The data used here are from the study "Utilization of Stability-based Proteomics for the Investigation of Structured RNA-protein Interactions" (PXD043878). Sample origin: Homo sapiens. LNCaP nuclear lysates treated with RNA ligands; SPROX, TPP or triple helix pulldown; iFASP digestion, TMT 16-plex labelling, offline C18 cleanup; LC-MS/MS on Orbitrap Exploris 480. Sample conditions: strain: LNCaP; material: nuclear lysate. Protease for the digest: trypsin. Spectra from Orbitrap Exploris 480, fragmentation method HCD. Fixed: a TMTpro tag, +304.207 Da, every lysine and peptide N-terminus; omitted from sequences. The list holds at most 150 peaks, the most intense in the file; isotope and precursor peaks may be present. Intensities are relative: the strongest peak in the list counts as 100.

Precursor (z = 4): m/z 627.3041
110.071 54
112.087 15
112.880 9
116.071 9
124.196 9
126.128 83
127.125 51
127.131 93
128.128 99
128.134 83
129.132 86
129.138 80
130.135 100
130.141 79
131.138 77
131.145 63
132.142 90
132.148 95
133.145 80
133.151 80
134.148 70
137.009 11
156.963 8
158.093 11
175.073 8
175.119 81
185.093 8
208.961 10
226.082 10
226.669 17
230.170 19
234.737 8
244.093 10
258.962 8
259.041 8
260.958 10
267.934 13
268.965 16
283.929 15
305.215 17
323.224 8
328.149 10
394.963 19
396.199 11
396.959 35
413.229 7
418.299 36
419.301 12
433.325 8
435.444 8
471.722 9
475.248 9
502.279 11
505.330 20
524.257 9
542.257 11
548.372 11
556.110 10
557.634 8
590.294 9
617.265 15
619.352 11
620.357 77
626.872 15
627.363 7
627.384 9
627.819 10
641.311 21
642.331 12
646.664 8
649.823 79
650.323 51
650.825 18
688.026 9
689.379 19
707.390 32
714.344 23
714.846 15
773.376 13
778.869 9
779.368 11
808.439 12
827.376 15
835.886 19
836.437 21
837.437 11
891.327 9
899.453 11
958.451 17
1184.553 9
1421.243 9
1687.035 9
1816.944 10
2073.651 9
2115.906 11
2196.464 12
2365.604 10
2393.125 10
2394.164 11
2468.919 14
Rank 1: LSDSENEEPSRGQMTQTHR
Estimated probability: 0.99
PTMs: only the fixed ones
Chemical formula: C94[13C]7H165N31[15N]2O39S
Calculated mass: 2505.1839 Da
Precursor mass error: +1.4 ppm
Backbone bonds with an ion: 13 of 18
Taxon: Homo sapiens
Residues the ladder does not order: P9-R11, G12-Q13, T15-Q16, T17-H18
Matched peaks: [(175.119, "y1"), (413.229, "y3"), (642.331, "y5"), (773.376, "y6"), (958.451, "y8"), (649.823, "y11²⁺"), (714.344, "y12²⁺"), (778.869, "y13²⁺"), (835.886, "y14²⁺"), (418.299, "b1"), (505.330, "b2"), (620.357, "b3"), (707.390, "b4"), (836.437, "b5"), (158.093, "y1-NH3"), (396.199, "y3-NH3"), (524.257, "y4-NH3"), (1184.553, "y10-NH3"), (641.311, "y11-NH3²⁺"), (827.376, "y14-NH3²⁺"), (689.379, "b4-H2O"), (808.439, "a5"), (185.093, "int PS"), (226.082, "int EN-H2O"), (244.093, "int EN"), (110.071, "H immonium"), (112.087, "R-NH3 immonium"), (305.215, "tag ion"), (126.128, "reporter ion"), (127.125, "reporter ion"), (127.131, "reporter ion"), (128.128, "reporter ion"), (128.134, "reporter ion"), (129.132, "reporter ion"), (129.138, "reporter ion"), (130.135, "reporter ion"), (130.141, "reporter ion"), (131.138, "reporter ion"), (131.145, "reporter ion"), (132.142, "reporter ion"), (132.148, "reporter ion"), (133.145, "reporter ion"), (133.151, "reporter ion"), (134.148, "reporter ion"), (419.301, "b1 iso1"), (650.323, "y11²⁺ iso1"), (650.825, "y11²⁺ iso2"), (714.846, "y12²⁺ iso1"), (779.368, "y13²⁺ iso1"), (837.437, "b5 iso1")]